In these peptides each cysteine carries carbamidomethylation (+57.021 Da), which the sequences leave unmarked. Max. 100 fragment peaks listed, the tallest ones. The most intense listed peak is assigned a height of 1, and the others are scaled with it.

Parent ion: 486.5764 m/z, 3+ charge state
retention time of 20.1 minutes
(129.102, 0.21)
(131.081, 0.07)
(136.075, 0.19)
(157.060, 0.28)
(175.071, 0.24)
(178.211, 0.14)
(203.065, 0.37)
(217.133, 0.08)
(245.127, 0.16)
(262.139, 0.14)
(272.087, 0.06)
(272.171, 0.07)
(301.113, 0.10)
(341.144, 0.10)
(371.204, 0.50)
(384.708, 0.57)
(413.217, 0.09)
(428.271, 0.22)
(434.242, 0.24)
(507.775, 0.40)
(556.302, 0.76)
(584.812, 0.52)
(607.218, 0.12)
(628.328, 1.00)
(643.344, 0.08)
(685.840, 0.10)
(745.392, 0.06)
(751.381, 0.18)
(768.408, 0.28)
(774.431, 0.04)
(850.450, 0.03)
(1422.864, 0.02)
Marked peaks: y_2 at 272.171, y_3 at 428.271, y_6 at 768.408, y_6++ at 384.708, y_7++ at 434.242, y_8++ at 507.775, y_9++ at 556.302, y_10++ at 584.812, y_11++ at 628.328, y_12++ at 685.840, b_2 at 203.065, y_6-NH3 at 751.381, y_7-NH3 at 850.450, b_3-H2O at 272.087, a_2 at 175.071, PF-CO internal at 217.133, PF internal at 245.127, PQD internal at 341.144
Shortlist: {"SDSGPFVPQDRPR": "secure, 99%"}
Molecular formula: C62H96N20O21
Error: +1.0 ppm
Share of listed intensity explained: 73%
Bond coverage: 9 of 12
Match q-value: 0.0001
Taxon: Mycolicibacterium smegmatis
Measured neutral mass: 1456.707 Da

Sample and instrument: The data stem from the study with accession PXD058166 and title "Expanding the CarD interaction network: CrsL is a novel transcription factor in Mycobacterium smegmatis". Source species: Mycolicibacterium smegmatis. Sample conditions: material: cells; genotype: ApeB-FLAG; treatment: anhydrotetracycline induction; dose: 10 ng/mL anhydrotetracycline; time: stationary phase (24 h); medium: Middlebrook 7H9 with 0.2% glycerol and 0.05% Tween 80; extract: anti-FLAG immunoprecipitation eluate. The digesting enzyme was trypsin. The spectra come from Orbitrap Fusion Lumos, and fragmentation was by HCD.